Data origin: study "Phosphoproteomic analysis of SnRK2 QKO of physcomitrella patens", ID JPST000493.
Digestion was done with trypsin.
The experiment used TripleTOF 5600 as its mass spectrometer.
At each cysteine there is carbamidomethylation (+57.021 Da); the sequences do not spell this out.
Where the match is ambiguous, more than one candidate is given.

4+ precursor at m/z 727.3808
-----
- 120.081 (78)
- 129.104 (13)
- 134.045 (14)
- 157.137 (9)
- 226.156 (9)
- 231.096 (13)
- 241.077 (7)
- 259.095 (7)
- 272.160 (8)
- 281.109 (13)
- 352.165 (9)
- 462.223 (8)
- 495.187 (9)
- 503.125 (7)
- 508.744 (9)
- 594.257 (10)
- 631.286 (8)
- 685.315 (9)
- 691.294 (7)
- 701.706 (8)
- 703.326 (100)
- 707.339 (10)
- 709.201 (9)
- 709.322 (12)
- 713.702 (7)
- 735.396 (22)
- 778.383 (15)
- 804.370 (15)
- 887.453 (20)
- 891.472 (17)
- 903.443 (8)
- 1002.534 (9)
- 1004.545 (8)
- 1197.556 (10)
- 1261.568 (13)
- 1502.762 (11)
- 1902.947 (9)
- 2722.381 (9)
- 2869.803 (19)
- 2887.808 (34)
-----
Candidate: ALNDQHVLLEGTLLKPNM(ox)VTPGSDAEK, strong
Modified residues: oxidation on M18
Molecular formula: C125H208N34O43S
Backbone bonds with an ion: 11 of 26
Peak identities: [(462.223, "y4"), (703.326, "y7"), (352.165, "y7++"), (804.370, "y8"), (903.443, "y9"), (1261.568, "y12"), (631.286, "y12++"), (1502.762, "y14"), (887.453, "y17++"), (1902.947, "y18"), (2722.381, "y25"), (778.383, "b7"), (891.472, "b8"), (1004.545, "b9"), (1002.534, "b18++"), (701.706, "b19+++"), (735.396, "b20+++"), (129.104, "y1-H2O"), (685.315, "y7-H2O"), (157.137, "a2"), (226.156, "internal KP"), (272.160, "internal GTL")]